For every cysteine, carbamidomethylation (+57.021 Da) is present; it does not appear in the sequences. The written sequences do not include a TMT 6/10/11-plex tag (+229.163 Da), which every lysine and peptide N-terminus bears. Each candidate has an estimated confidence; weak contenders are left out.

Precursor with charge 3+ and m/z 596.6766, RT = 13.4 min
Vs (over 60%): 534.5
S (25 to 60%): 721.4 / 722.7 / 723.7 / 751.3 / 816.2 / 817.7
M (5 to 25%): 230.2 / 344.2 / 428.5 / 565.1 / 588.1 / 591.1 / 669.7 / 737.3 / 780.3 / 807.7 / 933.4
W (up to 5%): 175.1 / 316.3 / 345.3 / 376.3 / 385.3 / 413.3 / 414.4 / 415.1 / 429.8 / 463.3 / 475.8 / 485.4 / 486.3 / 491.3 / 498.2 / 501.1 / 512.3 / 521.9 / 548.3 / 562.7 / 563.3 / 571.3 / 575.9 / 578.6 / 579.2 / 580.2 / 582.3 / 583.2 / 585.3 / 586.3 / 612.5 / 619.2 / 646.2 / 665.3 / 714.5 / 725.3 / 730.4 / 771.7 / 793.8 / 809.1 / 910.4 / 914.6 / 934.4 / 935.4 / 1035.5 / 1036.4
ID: NPGKPDGVNYIR (99%)
Mods: only the fixed ones
Chemical formula: C74[13C]8H132N20[15N]2O22
Theoretical neutral mass: 1787.0096 Da
Error: -0.9 ppm
Explained intensity: 55%
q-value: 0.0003
Protein: Junctional adhesion molecule C (JAM3, Q9BX67)
Residues: 284-295
Explained peaks:
- 175.1: y1
- 316.3: a1
- 344.2: b1
- 413.3: a2
- 428.5: b4++
- 534.5: b6++
- 565.1: y4
- 612.5: b8++
- 669.7: b9++
- 721.4: y6
- 722.7: y11++
- 751.3: b10++
- 807.7: b11++
- 933.4: y8
- 934.4: y8 M+1

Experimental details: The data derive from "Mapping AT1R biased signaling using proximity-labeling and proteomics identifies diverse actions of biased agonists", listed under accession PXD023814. The sample derives from Homo sapiens. Experimental condition: material: cells (streptavidin-enriched proximity-labeled proteins); genotype: doxycycline-inducible AT1R-APEX overexpression; extract: biotin-streptavidin enrichment; method: TMT multiplexed labeling, Orbitrap. Proteins were proteolysed with trypsin. Which fragmentation method? CID. Expect fragment mass errors of up to 0.5 m/z.